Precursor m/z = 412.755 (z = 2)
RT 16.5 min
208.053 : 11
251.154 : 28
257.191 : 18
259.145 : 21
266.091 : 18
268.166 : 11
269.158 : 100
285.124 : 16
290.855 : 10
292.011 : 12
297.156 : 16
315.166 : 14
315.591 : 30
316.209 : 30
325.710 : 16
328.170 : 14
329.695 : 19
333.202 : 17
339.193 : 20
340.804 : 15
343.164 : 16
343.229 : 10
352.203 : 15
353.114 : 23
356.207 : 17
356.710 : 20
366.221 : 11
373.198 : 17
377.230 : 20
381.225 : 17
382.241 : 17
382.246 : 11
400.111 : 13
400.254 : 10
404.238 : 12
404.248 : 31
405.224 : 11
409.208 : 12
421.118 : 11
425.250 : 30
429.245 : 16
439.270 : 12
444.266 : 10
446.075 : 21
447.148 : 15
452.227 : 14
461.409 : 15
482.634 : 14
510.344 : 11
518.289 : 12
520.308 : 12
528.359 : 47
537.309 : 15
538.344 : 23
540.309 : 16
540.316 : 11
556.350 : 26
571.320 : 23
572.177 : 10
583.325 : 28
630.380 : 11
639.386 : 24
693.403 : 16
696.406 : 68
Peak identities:
- y2 +HL, 269.16
- y3 +L, 382.25
- y5 +GT, 540.32
- y6 +V, 639.39
- y7 +G, 696.41
- b6, 556.35
- b7 +H, 693.40
- b3-17, 268.17
- b5-18, 425.25
- b6-18, 538.34
- precursor-17^2+, 404.24
- internal GVGT, 315.17
Rank 1: KGVGTLHL
Probability correct: 99%
Monoisotopic mass: 823.4916 Da | Intensity explained: 28% | Bonds covered: 6 of 7 | Taxon: Mus musculus | Measured neutral mass: 823.495 Da

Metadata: The origin of the sample is Mus musculus. Sample conditions: material: plasma; extract: endogenous peptide extract. Data were acquired on peptides that had not been treated with a protease. Acquisition was done on timsTOF HT.